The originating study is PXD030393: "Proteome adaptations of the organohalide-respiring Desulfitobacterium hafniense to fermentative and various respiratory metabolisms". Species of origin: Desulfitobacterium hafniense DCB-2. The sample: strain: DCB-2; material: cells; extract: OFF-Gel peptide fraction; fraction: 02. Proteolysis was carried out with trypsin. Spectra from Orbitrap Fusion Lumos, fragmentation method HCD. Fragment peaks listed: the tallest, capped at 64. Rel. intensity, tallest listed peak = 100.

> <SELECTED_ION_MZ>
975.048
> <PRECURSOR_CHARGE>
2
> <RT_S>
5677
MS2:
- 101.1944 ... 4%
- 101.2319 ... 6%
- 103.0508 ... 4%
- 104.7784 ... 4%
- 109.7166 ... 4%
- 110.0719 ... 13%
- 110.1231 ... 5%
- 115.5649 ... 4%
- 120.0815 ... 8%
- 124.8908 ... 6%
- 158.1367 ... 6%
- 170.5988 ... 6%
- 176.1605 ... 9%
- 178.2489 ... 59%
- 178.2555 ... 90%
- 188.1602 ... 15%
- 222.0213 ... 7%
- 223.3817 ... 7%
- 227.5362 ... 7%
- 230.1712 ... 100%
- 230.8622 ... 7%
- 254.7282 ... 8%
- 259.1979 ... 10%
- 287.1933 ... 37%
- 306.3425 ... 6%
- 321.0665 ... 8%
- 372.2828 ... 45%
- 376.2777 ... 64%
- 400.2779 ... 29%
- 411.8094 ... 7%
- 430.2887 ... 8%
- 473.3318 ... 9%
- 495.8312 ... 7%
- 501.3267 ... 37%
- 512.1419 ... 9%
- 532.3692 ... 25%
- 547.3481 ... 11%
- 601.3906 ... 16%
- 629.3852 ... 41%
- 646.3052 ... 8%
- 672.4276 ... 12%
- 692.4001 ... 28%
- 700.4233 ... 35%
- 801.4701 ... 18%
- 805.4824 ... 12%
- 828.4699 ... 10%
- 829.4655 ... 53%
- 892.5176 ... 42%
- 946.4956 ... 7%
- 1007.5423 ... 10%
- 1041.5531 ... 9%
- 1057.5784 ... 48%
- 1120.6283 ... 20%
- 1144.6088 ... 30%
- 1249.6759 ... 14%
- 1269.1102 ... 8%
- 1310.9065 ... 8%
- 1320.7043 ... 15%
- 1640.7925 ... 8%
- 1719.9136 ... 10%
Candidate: [TMT6plex]-GITQAELDSLC[Carbamidomethyl]GVK[TMT6plex]
Confidence: 99%
Other candidates: none found
Elemental formula: C78[13C]8H147N19[15N]2O27S; Share of listed intensity explained: 65%; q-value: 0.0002; Neutral mass: 1948.081 Da
Matched peaks: y1 376.2777, y3 532.3692, y4 692.4001, y5 805.4824, y6 892.5176, y7 1007.5423, y8 1120.6283, y9 1249.6759, y10 1320.7043, b1 287.1933, b2 400.2779, b3 501.3267, b4 629.3852, b5 700.4233, b6 829.4655, b8 1057.5784, b9 1144.6088, a1 259.1979, a2 372.2828, a3 473.3318, a4 601.3906, a5 672.4276, a6 801.4701, intact tag 230.1712